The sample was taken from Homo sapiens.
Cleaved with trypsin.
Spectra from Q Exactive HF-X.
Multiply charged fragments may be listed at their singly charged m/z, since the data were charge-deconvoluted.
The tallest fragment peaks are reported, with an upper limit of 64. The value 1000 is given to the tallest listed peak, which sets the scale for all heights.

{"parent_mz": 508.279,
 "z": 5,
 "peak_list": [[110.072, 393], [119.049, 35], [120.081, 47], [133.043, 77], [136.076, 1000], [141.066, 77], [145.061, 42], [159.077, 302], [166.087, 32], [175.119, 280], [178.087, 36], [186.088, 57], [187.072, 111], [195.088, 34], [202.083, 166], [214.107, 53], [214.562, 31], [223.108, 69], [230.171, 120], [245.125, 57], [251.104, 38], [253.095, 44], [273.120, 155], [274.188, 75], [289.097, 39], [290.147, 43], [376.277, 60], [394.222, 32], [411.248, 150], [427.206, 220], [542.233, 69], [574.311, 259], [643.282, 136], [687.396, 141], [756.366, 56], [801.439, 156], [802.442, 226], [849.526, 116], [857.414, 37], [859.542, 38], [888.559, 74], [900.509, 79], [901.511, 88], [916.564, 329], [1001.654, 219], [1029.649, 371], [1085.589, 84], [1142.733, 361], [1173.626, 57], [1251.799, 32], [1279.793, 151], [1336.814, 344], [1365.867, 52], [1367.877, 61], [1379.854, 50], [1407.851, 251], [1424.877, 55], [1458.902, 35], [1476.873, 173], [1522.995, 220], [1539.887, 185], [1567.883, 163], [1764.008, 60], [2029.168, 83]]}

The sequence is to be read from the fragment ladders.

With a charge of 5+, the precursor at m/z 508.279 amounts to 2536.359 Da as a neutral molecule.

y-ion ladder, read starting at the C-terminus, from H2O plus a proton (19.018):
y1 175.119: +156.101 = R
y2 290.147: +115.028 = D
y3 427.206: +137.059 = H
y4 542.233: +115.027 = D
y5 643.282: +101.049 = T
y6 756.366: +113.084 = L/I
y7 857.414: +101.048 = T
What is left from the last y ion to MH+: 1679.95 = residues left unassigned

b series, N-terminal end first, starting from the mass of a proton (1.007):
b? 859.542: +858.535 = residues left unassigned
b? 916.564: +57.022 = G
b? 1029.649: +113.085 = L/I
b? 1142.733: +113.084 = L/I
b? 1279.793: +137.060 = H
b? 1336.814: +57.021 = G
b? 1407.851: +71.037 = A
b? 1567.883: +160.032 = C(+57.02)

Joining the ladders at b 1567.883 and y 857.414: 113.08 = L/I

What the steps support is <gap 858.535>GLLHGAC(cam)LTLTDHDR; they leave the rest open. Leu and Ile weigh the same, so both are written L.

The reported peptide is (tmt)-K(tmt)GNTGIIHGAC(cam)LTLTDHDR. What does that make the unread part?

858.535: (tmt)-K(tmt)GNT, 858.533 by calculation
The whole peptide comes to 2536.359 Da, against 2536.359 measured.

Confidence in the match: secure
Fragment ions:
110.072 → H immonium
133.043 → C(cam) immonium
141.066 → internal TG-H2O
159.077 → internal TG
175.119 → y(1)
195.088 → internal HG
214.107 → y(3)²⁺
230.171 → intact tag
253.095 → internal DH
273.120 → y(2)-NH3
289.097 → internal GAC(cam)
290.147 → y(2)
427.206 → y(3)
542.233 → y(4)
643.282 → y(5)
756.366 → y(6)
857.414 → y(7)
859.542 → b(4)
916.564 → b(5)
1001.654 → a(6)
1029.649 → b(6)
1142.733 → b(7)
1173.626 → b(18)-NH3²⁺
1251.799 → a(8)
1279.793 → b(8)
1336.814 → b(9)
1379.854 → a(10)
1407.851 → b(10)
1539.887 → a(11)
1567.883 → b(11)
1764.008 → b(13)-H2O